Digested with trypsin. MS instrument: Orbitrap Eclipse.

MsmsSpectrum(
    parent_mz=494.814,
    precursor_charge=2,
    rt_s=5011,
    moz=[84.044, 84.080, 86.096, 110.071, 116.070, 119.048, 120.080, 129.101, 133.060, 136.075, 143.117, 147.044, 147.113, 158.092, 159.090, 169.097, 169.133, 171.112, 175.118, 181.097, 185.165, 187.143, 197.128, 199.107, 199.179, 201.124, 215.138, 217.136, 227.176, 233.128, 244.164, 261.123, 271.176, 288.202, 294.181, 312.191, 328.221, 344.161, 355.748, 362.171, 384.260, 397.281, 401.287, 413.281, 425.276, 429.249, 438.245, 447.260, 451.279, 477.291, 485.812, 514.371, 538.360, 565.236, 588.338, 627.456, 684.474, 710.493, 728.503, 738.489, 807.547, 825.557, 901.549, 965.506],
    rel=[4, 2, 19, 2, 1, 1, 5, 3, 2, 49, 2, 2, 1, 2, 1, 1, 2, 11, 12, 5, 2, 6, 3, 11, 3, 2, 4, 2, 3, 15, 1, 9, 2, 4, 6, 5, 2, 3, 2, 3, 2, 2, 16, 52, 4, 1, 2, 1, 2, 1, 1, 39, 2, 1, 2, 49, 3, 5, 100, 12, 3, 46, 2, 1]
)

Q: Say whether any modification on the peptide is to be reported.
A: No, none to report.

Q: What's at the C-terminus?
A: It is arginine (R).

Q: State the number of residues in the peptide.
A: A total of 8 residues.

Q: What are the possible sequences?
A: YPTLLLLR, near certain

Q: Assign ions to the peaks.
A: 86.096 = Imm-L/I, 136.075 = Imm-Y, 158.092 = y1-NH3, 171.112 = internal PT-CO, 175.118 = y1, 181.097 = internal PT-H2O, 187.143 = internal TL-CO, 197.128 = internal TL-H2O, 199.107 = internal PT, 199.179 = internal LL-CO, 215.138 = internal TL, 227.176 = internal LL, 233.128 = a2, 261.123 = b2, 271.176 = y2-NH3, 288.202 = y2, 294.181 = internal PTL-H2O, 312.191 = internal PTL, 328.221 = internal TLL, 344.161 = b3-H2O, 355.748 = y6-H2O^2, 362.171 = b3, 384.260 = y3-NH3, 401.287 = y3, 413.281 = y7^2, 425.276 = internal PTLL, 485.812 = precursor-H2O^2, 514.371 = y4, 538.360 = internal PTLLL, 588.338 = b5, 627.456 = y5, 710.493 = y6-H2O, 728.503 = y6, 807.547 = y7-H2O, 825.557 = y7